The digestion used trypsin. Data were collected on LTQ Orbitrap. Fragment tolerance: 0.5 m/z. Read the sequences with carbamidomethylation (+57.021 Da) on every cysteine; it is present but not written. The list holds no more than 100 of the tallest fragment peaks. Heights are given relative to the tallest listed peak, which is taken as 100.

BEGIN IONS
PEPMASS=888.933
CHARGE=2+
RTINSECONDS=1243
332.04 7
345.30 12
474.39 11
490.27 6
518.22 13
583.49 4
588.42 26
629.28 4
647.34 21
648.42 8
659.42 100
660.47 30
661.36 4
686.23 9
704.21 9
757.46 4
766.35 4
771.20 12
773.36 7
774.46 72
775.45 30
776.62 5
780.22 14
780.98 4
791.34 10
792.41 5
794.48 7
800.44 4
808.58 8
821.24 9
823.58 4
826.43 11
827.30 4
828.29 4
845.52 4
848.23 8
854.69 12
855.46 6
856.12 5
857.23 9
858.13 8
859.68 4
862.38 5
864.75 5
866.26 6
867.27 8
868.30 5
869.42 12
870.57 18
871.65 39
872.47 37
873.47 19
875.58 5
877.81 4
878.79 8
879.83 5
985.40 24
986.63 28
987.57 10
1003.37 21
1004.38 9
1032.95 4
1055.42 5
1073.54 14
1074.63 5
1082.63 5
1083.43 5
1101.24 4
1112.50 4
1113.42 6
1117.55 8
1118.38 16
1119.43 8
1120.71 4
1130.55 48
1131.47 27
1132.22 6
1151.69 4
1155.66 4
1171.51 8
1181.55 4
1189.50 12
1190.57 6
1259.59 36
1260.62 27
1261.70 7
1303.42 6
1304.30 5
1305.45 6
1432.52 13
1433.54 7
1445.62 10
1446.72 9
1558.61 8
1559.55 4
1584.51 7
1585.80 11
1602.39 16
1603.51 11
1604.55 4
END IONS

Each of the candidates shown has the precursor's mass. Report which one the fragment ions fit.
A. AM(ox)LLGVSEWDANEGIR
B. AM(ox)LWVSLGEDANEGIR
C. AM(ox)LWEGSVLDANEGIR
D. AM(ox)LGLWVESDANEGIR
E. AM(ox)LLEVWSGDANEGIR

C, sequence AM(ox)LWEGSVLDANEGIR.

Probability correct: 0.99
Peak annotations: y3 345.30, y4 474.39, y5 588.42, y6 659.42, y7 774.46, y9 986.63, y10 1073.54, y11 1130.55, y12 1259.59, y13 1445.62, y14++ 780.22, b3 332.04, b4 518.22, b5 647.34, b6 704.21, b7 791.34, b9 1003.37, b10 1118.38, b11 1189.50, b12 1303.42, b13 1432.52, y7-NH3 757.46, y8-H2O 869.42, y10-H2O 1055.42, y11-H2O 1112.50, b5-H2O 629.28, b6-H2O 686.23, b7-H2O 773.36, b9-H2O 985.40, b11-H2O 1171.51, b15-NH3 1585.80, a4 490.27, a8 862.38, b5 13C 648.42, y6 13C 660.47, y7 13C 775.45, b7 13C 792.41, y9 13C 987.57, b9 13C 1004.38, y10 13C 1074.63, b10 13C 1119.43, y11 13C 1131.47, b11 13C 1190.57, y12 13C 1260.62, b12 13C 1304.30, b13 13C 1433.54, y13 13C 1446.72